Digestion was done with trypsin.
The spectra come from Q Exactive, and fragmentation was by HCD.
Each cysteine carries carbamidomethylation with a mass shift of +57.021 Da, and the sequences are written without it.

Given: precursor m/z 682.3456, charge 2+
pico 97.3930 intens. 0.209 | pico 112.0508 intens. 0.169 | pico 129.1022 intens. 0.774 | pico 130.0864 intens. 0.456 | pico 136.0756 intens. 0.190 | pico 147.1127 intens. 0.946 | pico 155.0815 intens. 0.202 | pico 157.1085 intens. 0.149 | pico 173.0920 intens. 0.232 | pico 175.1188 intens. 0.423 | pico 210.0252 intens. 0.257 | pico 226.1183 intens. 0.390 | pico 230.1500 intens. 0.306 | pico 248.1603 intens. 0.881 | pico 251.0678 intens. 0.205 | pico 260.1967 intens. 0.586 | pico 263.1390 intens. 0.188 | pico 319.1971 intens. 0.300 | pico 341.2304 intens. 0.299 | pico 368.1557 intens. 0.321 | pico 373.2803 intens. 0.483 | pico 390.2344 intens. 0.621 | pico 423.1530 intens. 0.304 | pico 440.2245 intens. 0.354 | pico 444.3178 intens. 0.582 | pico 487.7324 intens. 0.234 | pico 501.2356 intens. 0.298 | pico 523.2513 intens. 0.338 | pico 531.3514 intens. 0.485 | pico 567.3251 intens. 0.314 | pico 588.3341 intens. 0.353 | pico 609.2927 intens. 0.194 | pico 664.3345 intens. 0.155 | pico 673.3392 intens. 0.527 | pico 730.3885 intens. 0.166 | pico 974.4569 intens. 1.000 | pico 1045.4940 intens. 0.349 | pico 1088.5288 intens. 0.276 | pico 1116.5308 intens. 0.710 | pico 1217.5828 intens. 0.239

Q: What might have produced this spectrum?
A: RLAPEYEDAATK (secure)

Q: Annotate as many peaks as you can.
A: 129.10 -> y1-H2O | 130.09 -> y1-NH3 | 136.08 -> immonium Y | 147.11 -> y1 | 155.08 -> int(AT-H2O) | 173.09 -> int(AT) | 230.15 -> y2-H2O | 248.16 -> y2 | 319.20 -> y3 | 341.23 -> b3 | 390.23 -> y4 | 487.73 -> b8++ | 523.25 -> b9++ | 567.33 -> b5 | 609.29 -> b11++ | 673.34 -> prec-H2O++ | 730.39 -> b6 | 974.46 -> b8 | 1045.49 -> b9 | 1088.53 -> a10 | 1116.53 -> b10 | 1217.58 -> b11

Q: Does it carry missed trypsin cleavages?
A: 1, C-terminal to R1.

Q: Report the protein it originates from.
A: Protein disulfide-isomerase (PLOB_00018854, A0ABN8NJQ1), residues 55 to 66.

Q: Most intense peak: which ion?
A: m/z 974.4569: b8, the first 8 residues (RLAPEYED), charge 1+.